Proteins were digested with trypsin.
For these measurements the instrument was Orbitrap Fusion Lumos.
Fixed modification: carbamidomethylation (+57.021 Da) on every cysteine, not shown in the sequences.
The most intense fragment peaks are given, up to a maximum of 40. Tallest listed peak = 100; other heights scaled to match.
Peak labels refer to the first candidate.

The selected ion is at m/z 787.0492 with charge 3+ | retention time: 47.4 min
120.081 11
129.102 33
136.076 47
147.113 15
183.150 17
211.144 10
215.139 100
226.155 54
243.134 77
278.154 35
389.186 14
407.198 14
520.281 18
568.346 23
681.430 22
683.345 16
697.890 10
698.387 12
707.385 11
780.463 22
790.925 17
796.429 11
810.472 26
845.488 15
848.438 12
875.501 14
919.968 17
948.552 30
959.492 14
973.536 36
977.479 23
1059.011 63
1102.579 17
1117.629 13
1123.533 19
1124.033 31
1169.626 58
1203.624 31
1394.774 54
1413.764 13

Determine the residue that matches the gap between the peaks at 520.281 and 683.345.
A difference of 163.064 is observed; it matches tyrosine (Y), residue mass 163.063.

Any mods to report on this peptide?
Yes: methylation on E5.

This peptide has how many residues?
Its length is 19 residues.

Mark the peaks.
y1-H2O 129.102 | Imm-Y 136.076 | y1 147.113 | internal PI-CO 183.150 | internal PI 211.144 | a2 215.139 | internal PK 226.155 | b2 243.134 | y2 278.154 | y3-H2O 389.186 | y3 407.198 | y4 520.281 | y5 683.345 | y11++ 697.890 | y11++ isotope 698.387 | y13++ 790.925 | y6 796.429 | y14++ 848.438 | y15++ 919.968 | y7 959.492 | y16++ 977.479 | y17++ 1059.011 | y18++ 1123.533 | y18++ isotope 1124.033 | y9 1169.626 | y11 1394.774

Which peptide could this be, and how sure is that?
IEYDE(me)DGEPKPIYLYLEMK (confidence 85%) / something unlisted (confidence 15%)